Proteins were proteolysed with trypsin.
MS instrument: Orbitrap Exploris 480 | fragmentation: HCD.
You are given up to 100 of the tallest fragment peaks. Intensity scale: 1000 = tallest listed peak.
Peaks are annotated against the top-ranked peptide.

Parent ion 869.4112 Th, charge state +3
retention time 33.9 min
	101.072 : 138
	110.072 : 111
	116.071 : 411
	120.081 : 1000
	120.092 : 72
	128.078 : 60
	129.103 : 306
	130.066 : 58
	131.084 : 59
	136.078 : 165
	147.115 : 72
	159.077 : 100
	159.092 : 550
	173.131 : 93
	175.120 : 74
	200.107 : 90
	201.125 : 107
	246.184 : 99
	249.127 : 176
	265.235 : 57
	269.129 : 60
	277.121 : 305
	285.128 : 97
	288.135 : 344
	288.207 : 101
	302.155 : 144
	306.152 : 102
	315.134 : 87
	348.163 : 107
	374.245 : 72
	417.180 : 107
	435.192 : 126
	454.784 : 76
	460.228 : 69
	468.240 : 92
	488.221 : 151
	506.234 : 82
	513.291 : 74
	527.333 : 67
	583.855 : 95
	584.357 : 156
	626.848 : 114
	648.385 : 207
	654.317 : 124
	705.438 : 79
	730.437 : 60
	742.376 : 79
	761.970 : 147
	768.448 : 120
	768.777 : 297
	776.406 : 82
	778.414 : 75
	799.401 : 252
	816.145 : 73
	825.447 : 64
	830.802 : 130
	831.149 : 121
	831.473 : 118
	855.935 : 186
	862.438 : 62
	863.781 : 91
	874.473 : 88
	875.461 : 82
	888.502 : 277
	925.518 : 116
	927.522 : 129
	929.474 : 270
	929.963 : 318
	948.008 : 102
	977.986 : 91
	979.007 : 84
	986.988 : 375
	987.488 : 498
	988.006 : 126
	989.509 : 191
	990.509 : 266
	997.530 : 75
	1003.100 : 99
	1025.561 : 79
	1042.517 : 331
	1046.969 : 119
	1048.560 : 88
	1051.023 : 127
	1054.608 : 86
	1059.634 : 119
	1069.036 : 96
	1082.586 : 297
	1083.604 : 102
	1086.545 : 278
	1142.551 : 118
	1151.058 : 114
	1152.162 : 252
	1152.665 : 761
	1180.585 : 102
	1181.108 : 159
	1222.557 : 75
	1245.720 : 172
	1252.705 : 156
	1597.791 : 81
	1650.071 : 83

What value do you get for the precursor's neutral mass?
2605.212 Da, where the mass equals 3 times (m/z − 1.00728).

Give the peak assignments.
[(147.115, "y1 +K"), (246.184, "y2 +V"), (374.245, "y3 +Q"), (831.473, "y7"), (888.502, "y8 +G"), (1025.561, "y9 +H"), (513.291, "y9++"), (1082.586, "y10 +G"), (1252.705, "y12 +GI"), (626.848, "y12++"), (1597.791, "y15 +DDD"), (799.401, "y15++"), (855.935, "y16++ +I"), (929.474, "y17++ +F"), (986.988, "y18++ +D"), (1051.023, "y19++ +Q"), (1086.545, "y20++ +A"), (1151.058, "y21++ +E"), (159.077, "b2 +GT"), (306.152, "b3 +F"), (435.192, "b4 +E"), (506.234, "b5 +A"), (129.103, "y1-H2O"), (977.986, "y18-H2O++"), (1042.517, "y19-NH3++"), (1142.551, "y21-NH3++"), (288.135, "b3-H2O"), (417.180, "b4-H2O"), (488.221, "b5-H2O"), (131.084, "a2"), (302.155, "internal GPF"), (315.134, "internal AQD"), (101.072, "immonium Q"), (110.072, "immonium H"), (120.081, "immonium F"), (987.488, "y18++ isotope")]

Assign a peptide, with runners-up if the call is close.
{"GTFEAQDFIDDDGIGHGPFNVQVK": "almost certain, 99%"}

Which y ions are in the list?
y1, y2, y3, y7, y8, y9, y10, y12, y15, y16, y17, y18, y19, y20 and y21.

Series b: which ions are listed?
b2, b3, b4 and b5.